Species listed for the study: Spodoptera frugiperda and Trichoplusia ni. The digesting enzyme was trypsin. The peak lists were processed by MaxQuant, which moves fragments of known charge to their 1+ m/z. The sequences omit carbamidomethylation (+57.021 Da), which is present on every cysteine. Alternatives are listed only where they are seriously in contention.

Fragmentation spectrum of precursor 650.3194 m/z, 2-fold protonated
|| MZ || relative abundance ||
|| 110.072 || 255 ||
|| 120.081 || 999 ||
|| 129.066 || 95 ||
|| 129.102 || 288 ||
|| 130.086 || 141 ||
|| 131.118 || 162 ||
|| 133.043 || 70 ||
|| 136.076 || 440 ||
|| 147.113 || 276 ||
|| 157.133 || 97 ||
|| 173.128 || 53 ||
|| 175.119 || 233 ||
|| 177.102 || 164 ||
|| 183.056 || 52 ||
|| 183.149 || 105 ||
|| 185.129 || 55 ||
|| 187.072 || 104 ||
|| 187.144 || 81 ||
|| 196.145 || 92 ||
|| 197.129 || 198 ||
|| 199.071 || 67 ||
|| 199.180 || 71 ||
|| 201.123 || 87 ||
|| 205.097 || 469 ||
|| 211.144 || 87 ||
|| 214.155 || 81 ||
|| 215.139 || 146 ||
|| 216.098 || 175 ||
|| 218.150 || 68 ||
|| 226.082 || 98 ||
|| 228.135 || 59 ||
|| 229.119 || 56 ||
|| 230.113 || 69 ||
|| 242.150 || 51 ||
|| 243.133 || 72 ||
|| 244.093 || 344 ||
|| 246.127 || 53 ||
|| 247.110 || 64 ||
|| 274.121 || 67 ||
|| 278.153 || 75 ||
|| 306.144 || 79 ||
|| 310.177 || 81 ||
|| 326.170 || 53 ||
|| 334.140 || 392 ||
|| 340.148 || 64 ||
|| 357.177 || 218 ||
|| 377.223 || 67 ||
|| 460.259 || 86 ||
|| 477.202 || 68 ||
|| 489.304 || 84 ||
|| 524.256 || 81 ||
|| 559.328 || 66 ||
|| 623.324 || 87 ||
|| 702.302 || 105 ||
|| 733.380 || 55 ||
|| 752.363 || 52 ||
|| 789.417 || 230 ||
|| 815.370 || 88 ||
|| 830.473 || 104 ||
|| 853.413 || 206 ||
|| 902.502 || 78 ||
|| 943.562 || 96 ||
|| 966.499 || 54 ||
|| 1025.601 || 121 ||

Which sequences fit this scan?
* FGEITEVM[Oxidation]VMK - high, 99%

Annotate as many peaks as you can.
120.081 → immonium F
129.102 → y(1)-18
130.086 → y(1)-17
147.113 → y(1)
177.102 → a(2)
205.097 → b(2)
278.153 → y(2)
306.144 → a(3)
334.140 → b(3)
377.223 → y(3)
460.259 → y(4)-64
477.202 → internal TEVM[Oxidation]
524.256 → y(4)
559.328 → y(5)-64
623.324 → y(5)
752.363 → y(6)
789.417 → y(7)-64
853.413 → y(7)
902.502 → y(8)-64
966.499 → y(8)

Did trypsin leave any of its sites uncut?
No.

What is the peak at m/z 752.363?
What appears at m/z 752.363 is y(6), namely the last 6 residues (EVMVMK), charge 1+.

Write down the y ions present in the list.
y1, y2, y3, y4, y5, y6, y7 and y8.

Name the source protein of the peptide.
RNA-binding protein Musashi homolog Rbp6 isoform X1 (LOC118267251, A0A9R0D1Q8, Spodoptera frugiperda), residues 43 to 53 (not unique: other genes encoding it, 1).